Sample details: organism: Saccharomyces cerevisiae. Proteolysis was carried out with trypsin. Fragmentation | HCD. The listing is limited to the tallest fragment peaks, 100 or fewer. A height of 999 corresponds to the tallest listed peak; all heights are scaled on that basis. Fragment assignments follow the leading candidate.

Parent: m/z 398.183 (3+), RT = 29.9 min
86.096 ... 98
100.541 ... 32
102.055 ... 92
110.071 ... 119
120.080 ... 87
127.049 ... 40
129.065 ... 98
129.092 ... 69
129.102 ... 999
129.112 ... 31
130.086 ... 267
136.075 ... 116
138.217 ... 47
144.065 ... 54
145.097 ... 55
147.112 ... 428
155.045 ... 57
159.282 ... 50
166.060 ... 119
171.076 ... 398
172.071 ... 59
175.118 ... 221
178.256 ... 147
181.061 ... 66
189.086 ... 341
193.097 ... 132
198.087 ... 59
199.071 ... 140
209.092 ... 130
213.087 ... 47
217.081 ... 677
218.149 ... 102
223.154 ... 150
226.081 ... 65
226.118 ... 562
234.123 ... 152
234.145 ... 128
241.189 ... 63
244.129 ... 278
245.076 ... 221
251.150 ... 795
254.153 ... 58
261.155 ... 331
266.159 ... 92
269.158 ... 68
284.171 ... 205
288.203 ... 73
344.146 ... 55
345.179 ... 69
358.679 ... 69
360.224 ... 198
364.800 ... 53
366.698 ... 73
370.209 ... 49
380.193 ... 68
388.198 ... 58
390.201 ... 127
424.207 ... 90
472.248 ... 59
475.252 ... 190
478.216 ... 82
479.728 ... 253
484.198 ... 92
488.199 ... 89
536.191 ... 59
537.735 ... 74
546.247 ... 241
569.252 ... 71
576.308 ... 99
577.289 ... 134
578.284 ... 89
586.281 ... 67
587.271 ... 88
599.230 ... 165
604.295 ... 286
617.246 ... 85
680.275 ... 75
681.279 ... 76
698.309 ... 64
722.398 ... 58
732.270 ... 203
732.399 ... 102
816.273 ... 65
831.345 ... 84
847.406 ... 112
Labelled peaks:
102.06,Imm-E
129.10,y1-H2O
130.09,y1-NH3
147.11,y1
189.09,a2
199.07,b2-H2O
217.08,b2
244.13,y2-NH3
261.16,y2
344.15,EDV internal
360.22,y3
366.70,y6++
424.21,y7++
475.25,y4
479.73,y8-H2O++
488.20,DEDK internal
537.74,y9-NH3++
546.25,y9++
586.28,y5-H2O
587.27,y5-NH3
604.30,y5
732.40,y6
847.41,y7
Top candidate: TDEDKEDVNK (confidence 99%)
PTMs: none; Formula: C47H77N13O23; Share of listed intensity explained: 43%; Bonds covered: 9 of 9; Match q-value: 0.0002; Neutral mass: 1191.527 Da; Order not fixed by the main ion series: none